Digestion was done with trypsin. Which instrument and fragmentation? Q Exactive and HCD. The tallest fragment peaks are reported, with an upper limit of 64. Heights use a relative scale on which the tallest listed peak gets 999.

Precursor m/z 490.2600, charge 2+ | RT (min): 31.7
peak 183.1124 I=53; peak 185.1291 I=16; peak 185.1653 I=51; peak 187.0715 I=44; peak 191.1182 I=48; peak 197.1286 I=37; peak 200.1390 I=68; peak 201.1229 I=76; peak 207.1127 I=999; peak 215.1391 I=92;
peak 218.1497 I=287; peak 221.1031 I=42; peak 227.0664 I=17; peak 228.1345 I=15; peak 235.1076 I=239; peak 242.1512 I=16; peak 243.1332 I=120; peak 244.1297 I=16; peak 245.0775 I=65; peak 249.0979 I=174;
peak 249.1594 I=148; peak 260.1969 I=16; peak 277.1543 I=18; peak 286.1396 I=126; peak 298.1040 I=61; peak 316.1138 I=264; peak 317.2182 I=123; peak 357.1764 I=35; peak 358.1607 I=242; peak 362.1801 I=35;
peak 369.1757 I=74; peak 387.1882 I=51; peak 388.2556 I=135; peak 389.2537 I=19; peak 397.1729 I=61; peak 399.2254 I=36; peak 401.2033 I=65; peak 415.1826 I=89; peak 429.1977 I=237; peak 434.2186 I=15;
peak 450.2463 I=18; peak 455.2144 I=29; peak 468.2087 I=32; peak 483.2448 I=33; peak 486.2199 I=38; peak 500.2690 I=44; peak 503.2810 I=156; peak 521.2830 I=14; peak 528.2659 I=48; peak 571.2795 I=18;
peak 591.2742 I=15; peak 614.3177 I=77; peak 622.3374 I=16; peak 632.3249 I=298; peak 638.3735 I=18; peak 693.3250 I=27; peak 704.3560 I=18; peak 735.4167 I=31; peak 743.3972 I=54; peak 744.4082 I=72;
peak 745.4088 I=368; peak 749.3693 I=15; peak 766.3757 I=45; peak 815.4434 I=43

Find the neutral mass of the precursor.
978.505 Da. Working: subtract the proton mass 1.00728 from the m/z, then multiply by 2.

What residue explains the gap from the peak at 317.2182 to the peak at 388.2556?
The gap is 71.0374, which matches alanine (A), residue mass 71.0371.

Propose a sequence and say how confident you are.
AYLEDAVAK
P(correct): 99%
Runners-up: none

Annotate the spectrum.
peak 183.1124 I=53 [unassigned]; peak 185.1291 I=16 [unassigned]; peak 185.1653 I=51 [unassigned]; peak 187.0715 I=44 [int. DA]; peak 191.1182 I=48 [unassigned]; peak 197.1286 I=37 [unassigned]; peak 200.1390 I=68 [y2-H2O]; peak 201.1229 I=76 [y2-NH3]; peak 207.1127 I=999 [a2]; peak 215.1391 I=92 [int. LE-CO];
peak 218.1497 I=287 [y2]; peak 221.1031 I=42 [unassigned]; peak 227.0664 I=17 [int. ED-H2O]; peak 228.1345 I=15 [unassigned]; peak 235.1076 I=239 [b2]; peak 242.1512 I=16 [int. AVA]; peak 243.1332 I=120 [int. LE]; peak 244.1297 I=16 [unassigned]; peak 245.0775 I=65 [int. ED]; peak 249.0979 I=174 [unassigned];
peak 249.1594 I=148 [int. YL-CO]; peak 260.1969 I=16 [unassigned]; peak 277.1543 I=18 [int. YL]; peak 286.1396 I=126 [int. DAV]; peak 298.1040 I=61 [int. EDA-H2O]; peak 316.1138 I=264 [int. EDA]; peak 317.2182 I=123 [y3]; peak 357.1764 I=35 [int. DAVA]; peak 358.1607 I=242 [int. LED]; peak 362.1801 I=35 [unassigned];
peak 369.1757 I=74 [unassigned]; peak 387.1882 I=51 [unassigned]; peak 388.2556 I=135 [y4]; peak 389.2537 I=19 [unassigned]; peak 397.1729 I=61 [unassigned]; peak 399.2254 I=36 [unassigned]; peak 401.2033 I=65 [unassigned]; peak 415.1826 I=89 [int. EDAV]; peak 429.1977 I=237 [int. LEDA]; peak 434.2186 I=15 [unassigned];
peak 450.2463 I=18 [unassigned]; peak 455.2144 I=29 [unassigned]; peak 468.2087 I=32 [unassigned]; peak 483.2448 I=33 [unassigned]; peak 486.2199 I=38 [unassigned]; peak 500.2690 I=44 [unassigned]; peak 503.2810 I=156 [y5]; peak 521.2830 I=14 [unassigned]; peak 528.2659 I=48 [unassigned]; peak 571.2795 I=18 [unassigned];
peak 591.2742 I=15 [unassigned]; peak 614.3177 I=77 [y6-H2O]; peak 622.3374 I=16 [unassigned]; peak 632.3249 I=298 [y6]; peak 638.3735 I=18 [unassigned]; peak 693.3250 I=27 [unassigned]; peak 704.3560 I=18 [unassigned]; peak 735.4167 I=31 [unassigned]; peak 743.3972 I=54 [unassigned]; peak 744.4082 I=72 [unassigned];
peak 745.4088 I=368 [y7]; peak 749.3693 I=15 [unassigned]; peak 766.3757 I=45 [unassigned]; peak 815.4434 I=43 [unassigned]

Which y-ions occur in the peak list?
y2, y3, y4, y5, y6 and y7.

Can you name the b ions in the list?
b2.